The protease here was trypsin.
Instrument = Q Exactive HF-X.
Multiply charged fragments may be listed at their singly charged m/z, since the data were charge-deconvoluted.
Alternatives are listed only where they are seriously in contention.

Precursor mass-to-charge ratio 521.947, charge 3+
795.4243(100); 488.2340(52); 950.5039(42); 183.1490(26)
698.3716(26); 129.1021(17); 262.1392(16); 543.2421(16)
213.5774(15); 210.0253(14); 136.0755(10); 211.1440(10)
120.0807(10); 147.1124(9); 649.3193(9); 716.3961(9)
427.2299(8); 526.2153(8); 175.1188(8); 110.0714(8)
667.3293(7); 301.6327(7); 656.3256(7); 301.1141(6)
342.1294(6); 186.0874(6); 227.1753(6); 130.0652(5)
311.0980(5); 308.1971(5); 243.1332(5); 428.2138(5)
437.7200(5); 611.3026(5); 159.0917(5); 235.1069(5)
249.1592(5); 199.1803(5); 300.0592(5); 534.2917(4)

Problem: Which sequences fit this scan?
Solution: IENADLIPPLPEDK
Assignment confidence: 99%

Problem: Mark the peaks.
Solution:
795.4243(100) y7; 488.2340(52) y4; 950.5039(42) unknown; 183.1490(26) int IP-CO
698.3716(26) y6; 129.1021(17) y1-H2O; 262.1392(16) y2; 543.2421(16) b5
213.5774(15) unknown; 210.0253(14) unknown; 136.0755(10) unknown; 211.1440(10) int IP
120.0807(10) unknown; 147.1124(9) y1; 649.3193(9) int PPLPED; 716.3961(9) unknown
427.2299(8) unknown; 526.2153(8) b5-NH3; 175.1188(8) unknown; 110.0714(8) unknown
667.3293(7) unknown; 301.6327(7) unknown; 656.3256(7) b6; 301.1141(6) int NAD
342.1294(6) int PED; 186.0874(6) int NA; 227.1753(6) int LI; 130.0652(5) unknown
311.0980(5) unknown; 308.1971(5) int IPP; 243.1332(5) b2; 428.2138(5) b4
437.7200(5) unknown; 611.3026(5) unknown; 159.0917(5) unknown; 235.1069(5) unknown
249.1592(5) unknown; 199.1803(5) int LI-CO; 300.0592(5) unknown; 534.2917(4) int PPLPE